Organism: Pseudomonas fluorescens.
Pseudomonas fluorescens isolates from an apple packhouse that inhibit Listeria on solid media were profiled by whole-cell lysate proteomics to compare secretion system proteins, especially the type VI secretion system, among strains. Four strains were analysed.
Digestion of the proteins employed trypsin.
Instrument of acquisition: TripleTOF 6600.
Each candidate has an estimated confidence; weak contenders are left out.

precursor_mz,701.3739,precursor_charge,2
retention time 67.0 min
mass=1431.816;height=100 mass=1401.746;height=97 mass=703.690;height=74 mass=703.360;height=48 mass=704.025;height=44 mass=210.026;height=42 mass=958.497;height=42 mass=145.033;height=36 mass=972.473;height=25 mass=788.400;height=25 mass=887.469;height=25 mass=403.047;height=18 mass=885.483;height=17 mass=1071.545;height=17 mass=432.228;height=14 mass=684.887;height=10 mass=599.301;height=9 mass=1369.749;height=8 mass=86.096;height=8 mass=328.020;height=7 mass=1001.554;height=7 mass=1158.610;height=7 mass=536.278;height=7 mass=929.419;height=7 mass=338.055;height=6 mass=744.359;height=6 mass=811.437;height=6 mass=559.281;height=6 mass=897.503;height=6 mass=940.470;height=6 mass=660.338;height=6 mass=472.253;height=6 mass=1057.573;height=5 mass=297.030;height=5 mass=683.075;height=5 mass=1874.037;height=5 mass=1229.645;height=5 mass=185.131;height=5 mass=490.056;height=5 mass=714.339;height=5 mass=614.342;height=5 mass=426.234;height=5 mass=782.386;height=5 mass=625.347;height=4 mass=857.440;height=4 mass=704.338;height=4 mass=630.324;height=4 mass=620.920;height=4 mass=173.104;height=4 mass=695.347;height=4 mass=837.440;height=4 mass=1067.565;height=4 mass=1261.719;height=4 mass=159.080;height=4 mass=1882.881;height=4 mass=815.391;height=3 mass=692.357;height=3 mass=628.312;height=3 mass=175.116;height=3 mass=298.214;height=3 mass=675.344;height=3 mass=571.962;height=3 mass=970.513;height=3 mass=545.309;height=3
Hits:
1. TAATVAVQDLPGMK: confident, 99%
Calculated monoisotopic mass: 1400.7334 Da
Mass error: -0.1 ppm
Matched intensity: 19%
Backbone bonds with an ion: 10 of 13
Neutral mass: 1400.733 Da
Order taken from the database: T1-A2, G12-K14
Explained peaks: 958.497 [y(9)] | 788.400 [y(7)] | 887.469 [y(8)] | 432.228 [y(4)] | 86.096 [imm(L/I)] | 1158.610 [y(11)] | 660.338 [y(6)] | 1057.573 [y(10)] | 1229.645 [y(12)] | 614.342 [b(7)] | 426.234 [b(5)-H2O] | 857.440 [b(9)] | 1067.565 [b(11)] | 692.357 [parent-H2O^2] | 970.513 [b(10)] | 545.309 [y(5)]